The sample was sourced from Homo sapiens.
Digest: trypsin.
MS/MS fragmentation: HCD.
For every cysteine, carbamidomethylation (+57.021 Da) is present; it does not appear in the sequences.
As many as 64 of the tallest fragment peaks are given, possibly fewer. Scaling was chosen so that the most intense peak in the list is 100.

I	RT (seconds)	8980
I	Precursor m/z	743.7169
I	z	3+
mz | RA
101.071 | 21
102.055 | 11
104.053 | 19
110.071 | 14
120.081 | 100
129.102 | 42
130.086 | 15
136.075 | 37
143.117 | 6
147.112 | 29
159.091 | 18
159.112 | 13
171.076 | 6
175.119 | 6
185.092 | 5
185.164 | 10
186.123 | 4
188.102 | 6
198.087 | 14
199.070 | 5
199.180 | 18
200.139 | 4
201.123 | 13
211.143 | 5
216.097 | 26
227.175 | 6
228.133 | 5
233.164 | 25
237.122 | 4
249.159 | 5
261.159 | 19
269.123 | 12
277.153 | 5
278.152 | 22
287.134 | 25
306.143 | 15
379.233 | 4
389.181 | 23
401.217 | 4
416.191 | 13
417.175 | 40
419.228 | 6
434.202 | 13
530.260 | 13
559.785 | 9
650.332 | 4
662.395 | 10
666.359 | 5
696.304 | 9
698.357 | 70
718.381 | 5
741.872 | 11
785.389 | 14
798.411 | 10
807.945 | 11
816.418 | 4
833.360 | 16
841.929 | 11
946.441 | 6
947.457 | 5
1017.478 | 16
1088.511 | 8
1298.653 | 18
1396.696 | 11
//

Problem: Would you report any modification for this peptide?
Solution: No, none.

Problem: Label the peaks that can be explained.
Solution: 147.112 -> y1; 278.152 -> y2; 696.304 -> y6; 833.360 -> y7; 946.441 -> y8; 1017.478 -> y9; 1088.511 -> y10; 1298.653 -> y12; 698.357 -> y13(2+); 741.872 -> y14(2+); 785.389 -> y15(2+); 841.929 -> y16(2+); 216.097 -> b2; 287.134 -> b3; 434.202 -> b4; 129.102 -> y1-H2O; 130.086 -> y1-NH3; 389.181 -> y3-H2O; 198.087 -> b2-H2O; 199.070 -> b2-NH3; 269.123 -> b3-H2O; 416.191 -> b4-H2O; 417.175 -> b4-NH3; 530.260 -> b5-NH3; 816.418 -> b8-H2O; 101.071 -> a1; 188.102 -> a2; 185.092 -> SP internal; 199.180 -> LL-CO internal; 201.123 -> LS internal; 211.143 -> PL internal; 227.175 -> LL internal; 233.164 -> FL-CO internal; 261.159 -> FL internal; 306.143 -> SAF internal; 379.233 -> PPLA internal; 419.228 -> SAFL internal; 102.055 -> immonium E; 104.053 -> immonium M; 110.071 -> immonium H; 120.081 -> immonium F

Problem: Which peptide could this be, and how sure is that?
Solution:
* QSAFLLSSPPLAALHSMAEMK (confidence 99%)

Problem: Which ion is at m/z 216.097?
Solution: The ion at m/z 216.097 is b2, corresponding to the first 2 residues (QS), charge 1+.